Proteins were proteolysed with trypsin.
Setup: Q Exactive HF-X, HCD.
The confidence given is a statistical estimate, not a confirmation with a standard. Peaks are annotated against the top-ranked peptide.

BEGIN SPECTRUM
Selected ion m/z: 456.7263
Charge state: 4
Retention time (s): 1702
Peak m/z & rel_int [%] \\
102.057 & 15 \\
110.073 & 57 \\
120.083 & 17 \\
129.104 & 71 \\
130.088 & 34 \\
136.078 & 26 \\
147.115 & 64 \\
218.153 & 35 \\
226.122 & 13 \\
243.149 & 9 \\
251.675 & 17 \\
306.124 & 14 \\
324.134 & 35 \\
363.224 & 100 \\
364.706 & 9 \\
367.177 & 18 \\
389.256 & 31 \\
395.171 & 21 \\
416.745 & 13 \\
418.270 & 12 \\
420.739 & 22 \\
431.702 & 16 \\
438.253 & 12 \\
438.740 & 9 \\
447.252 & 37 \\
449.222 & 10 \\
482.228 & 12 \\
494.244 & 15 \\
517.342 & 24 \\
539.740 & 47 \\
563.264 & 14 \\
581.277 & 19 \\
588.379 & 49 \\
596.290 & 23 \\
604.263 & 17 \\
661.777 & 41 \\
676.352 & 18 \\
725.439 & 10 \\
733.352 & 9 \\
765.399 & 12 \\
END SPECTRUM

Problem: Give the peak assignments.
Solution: y_1 (147.115), y_3 (389.256), y_4^2 (251.675), b_3 (449.222), b_4 (596.290), b_5 (733.352), b_5^2 (367.177), b_6^2 (431.702), b_7^2 (482.228), b_8^2 (539.740), b_9^2 (604.263), b_10^2 (661.777), y_1-H2O (129.104), y_1-NH3 (130.088), y_6-H2O^2 (364.706), int. NK (243.149), E immonium (102.057), H immonium (110.073), F immonium (120.083), Y immonium (136.078)

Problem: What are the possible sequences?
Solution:
  REYFHETDEDINKK 99%

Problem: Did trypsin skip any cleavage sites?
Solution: No cut occurred after R1 and K13, so the count is 2.

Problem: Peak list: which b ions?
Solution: b3, b4, b5, b6, b7, b8, b9 and b10.

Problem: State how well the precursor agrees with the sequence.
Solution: Calc. m/z 456.7194, error +15.1 ppm.

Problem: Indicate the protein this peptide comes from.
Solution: Triosephosphate isomerase (tpiA, A0A2R7ZY68, Carnobacterium divergens), residues 99 to 112; the same sequence is also encoded elsewhere (other genes: 1).